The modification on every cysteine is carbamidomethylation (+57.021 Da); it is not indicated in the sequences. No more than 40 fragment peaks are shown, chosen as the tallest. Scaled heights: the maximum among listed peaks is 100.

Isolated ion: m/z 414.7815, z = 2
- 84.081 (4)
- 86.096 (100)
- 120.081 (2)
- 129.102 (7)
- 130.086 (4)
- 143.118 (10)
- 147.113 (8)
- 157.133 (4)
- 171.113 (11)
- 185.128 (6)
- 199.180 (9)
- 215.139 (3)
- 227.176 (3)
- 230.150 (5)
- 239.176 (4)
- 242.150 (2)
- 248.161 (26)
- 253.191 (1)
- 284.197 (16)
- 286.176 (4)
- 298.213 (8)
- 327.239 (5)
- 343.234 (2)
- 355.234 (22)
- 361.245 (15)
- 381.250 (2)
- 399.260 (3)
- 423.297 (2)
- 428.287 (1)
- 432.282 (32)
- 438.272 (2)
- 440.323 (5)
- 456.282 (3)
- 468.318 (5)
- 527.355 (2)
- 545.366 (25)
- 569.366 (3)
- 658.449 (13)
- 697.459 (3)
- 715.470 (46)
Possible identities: {"LGLIALTK": "99%"}
Modified residues: none
Chemical formula: C39H73N9O10
Error: +0.5 ppm
Explained intensity: 94%
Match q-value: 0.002
Species: Pisum sativum
Measured neutral mass: 827.548 Da
Stretches of unproven order: none
Fragment assignments:
y1+ 147.11
y2+ 248.16
y3+ 361.25
y4+ 432.28
y5+ 545.37
y6+ 658.45
y7+ 715.47
b2+ 171.11
b3+ 284.20
b5+ 468.32
y1-H2O+ 129.10
y1-NH3+ 130.09
y2-H2O+ 230.15
y3-H2O+ 343.23
y5-H2O+ 527.36
y7-H2O+ 697.46
a2+ 143.12
a5+ 440.32
int(IA-CO) 157.13
int(IA) 185.13
int(LI-CO) 199.18
int(LT) 215.14
int(LI) 227.18
int(ALT) 286.18
int(LIA) 298.21
int(GLIA) 355.23
int(IALT) 399.26
imm(K-NH3) 84.08
imm(L/I) 86.10

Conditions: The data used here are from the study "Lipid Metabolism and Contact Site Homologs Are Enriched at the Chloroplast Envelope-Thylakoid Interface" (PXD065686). Sample: Lathyrus oleraceus. The sample: material: chloroplast membrane fraction; extract: sucrose gradient membrane fraction, in-gel tryptic digest. Proteolytic enzyme: trypsin. Recorded on Orbitrap Eclipse.